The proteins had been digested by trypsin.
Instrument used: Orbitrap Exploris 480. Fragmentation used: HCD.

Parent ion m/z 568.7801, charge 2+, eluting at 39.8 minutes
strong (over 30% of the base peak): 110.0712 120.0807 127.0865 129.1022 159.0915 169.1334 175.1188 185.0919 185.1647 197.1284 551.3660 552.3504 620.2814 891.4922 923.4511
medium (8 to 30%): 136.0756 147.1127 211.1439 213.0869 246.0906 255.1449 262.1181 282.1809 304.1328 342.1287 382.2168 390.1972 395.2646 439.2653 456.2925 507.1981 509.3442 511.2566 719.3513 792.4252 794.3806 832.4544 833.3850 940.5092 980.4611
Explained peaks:
* 120.0807 = F immonium
* 129.1022 = a2+
* 175.1188 = y1+
* 507.1981 = y4+
* 620.2814 = y5+
* 719.3513 = y6+
* 833.3850 = y7+
* 980.4611 = y8+
ID: GVFNVIC(+57.02)GDR - secure, 99%
Elemental formula: C48H77N15O15S; Monoisotopic mass: 1135.5444 Da; Mass error: +1.1 ppm; Intensity explained: 29%; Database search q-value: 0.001; Observed mass: 1135.546 Da; Order not fixed by the main ion series: G1-V2, C7-D9